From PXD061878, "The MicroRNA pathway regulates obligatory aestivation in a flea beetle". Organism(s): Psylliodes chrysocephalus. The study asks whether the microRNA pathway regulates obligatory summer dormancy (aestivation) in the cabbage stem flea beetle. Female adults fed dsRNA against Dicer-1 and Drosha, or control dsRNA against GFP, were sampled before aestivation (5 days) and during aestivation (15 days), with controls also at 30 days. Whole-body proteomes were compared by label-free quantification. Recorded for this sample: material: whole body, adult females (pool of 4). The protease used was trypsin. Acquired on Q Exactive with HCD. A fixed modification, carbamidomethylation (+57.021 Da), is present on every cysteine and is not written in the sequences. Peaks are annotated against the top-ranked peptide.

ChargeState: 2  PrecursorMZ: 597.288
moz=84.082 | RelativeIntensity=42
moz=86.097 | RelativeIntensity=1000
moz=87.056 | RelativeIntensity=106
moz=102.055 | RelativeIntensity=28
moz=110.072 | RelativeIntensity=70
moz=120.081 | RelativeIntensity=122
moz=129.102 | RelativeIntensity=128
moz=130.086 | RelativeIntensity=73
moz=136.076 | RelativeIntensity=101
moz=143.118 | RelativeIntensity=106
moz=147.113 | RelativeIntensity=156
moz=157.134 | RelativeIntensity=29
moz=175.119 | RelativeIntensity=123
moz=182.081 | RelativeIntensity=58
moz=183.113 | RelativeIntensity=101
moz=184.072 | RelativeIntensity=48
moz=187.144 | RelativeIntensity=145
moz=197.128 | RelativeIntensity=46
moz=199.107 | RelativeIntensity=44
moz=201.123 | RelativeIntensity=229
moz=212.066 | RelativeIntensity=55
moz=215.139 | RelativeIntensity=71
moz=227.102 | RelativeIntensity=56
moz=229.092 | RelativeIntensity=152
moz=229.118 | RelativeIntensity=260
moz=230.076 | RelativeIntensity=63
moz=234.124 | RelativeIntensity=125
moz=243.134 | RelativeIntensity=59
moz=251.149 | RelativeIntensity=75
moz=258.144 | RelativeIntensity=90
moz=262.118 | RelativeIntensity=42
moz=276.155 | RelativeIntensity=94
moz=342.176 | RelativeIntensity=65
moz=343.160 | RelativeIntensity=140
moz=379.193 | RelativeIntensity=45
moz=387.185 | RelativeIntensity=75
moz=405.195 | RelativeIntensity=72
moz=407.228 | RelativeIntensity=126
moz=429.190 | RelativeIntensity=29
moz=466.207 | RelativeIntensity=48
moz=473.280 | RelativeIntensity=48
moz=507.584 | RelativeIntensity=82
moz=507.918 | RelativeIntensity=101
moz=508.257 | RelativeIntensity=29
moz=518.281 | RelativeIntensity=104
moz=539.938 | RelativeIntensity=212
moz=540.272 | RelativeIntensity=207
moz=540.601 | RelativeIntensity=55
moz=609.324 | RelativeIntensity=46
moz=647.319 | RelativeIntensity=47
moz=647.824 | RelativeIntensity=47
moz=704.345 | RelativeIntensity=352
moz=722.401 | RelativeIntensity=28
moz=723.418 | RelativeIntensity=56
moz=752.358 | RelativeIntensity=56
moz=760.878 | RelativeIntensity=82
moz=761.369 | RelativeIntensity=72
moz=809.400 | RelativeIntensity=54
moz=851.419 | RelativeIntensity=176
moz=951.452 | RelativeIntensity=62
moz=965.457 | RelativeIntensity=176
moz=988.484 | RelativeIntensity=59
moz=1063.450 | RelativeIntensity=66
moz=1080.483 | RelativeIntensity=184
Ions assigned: 147.113 = y1, 276.155 = y2, 405.195 = y3, 518.281 = y4, 647.319 = y5, 704.345 = y6, 851.419 = y7, 965.457 = y8, 1080.483 = y9, 229.118 = b2, 343.160 = b3, 129.102 = y1-H2O, 130.086 = y1-NH3, 258.144 = y2-H2O, 387.185 = y3-H2O, 1063.450 = y9-NH3, 201.123 = a2, 215.139 = EI-CO internal, 230.076 = DN internal, 234.124 = NF-CO internal, 243.134 = EI internal, 262.118 = NF internal, 84.082 = immonium K-NH3, 86.097 = immonium L/I, 87.056 = immonium N, 102.055 = immonium E, 120.081 = immonium F
Assignment: IDNFGEIEEK (prob. 0.99)
Modifications: none
Chemical formula: C52H80N12O20
Explained intensity: 59%
Backbone bonds with an ion: 9 of 9
Protein: Aldose 1-epimerase (PSYICH_LOCUS2134, A0A9P0CKM4)
Protein positions: 18-27
Species: Psylliodes chrysocephalus
Precursor neutral mass: 1192.561 Da
Stretches of unproven order: none